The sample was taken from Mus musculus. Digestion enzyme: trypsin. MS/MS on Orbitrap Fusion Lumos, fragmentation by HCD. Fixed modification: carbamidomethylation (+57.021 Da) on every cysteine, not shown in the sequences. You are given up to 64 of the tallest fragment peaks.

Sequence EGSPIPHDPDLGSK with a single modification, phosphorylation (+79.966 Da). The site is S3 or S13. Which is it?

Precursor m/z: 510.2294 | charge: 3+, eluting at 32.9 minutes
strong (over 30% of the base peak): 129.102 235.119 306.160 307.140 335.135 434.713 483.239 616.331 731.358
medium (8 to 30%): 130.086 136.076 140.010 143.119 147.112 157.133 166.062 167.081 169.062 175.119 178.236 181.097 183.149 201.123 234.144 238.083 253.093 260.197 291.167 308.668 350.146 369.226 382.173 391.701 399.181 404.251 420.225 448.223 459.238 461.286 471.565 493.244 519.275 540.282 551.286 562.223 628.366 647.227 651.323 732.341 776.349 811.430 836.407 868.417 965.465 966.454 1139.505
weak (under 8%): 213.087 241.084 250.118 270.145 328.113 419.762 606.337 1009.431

S3 is the site: EGS(ph)PIPHDPDLGSK. The signal assigned to y8++ at 434.713, y9++ at 483.239 and y6 at 616.331 is compatible with S3 and not with S13.

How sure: 0.99
Identified fragments: 483.24 y9++, 616.33 y6, 129.10 y1-H2O, 434.71 y8++, 731.36 y7, 404.25 y4, 147.11 y1, 350.15 internal PHD, 965.47 y9, 308.67 y6++, 234.14 y2, 562.22 internal PHDPD, 130.09 y1-NH3, 291.17 y3, 868.42 y8, 169.06 b2-H2O, 519.28 y5, 651.32 y13-H3PO4++, 328.11 internal DPD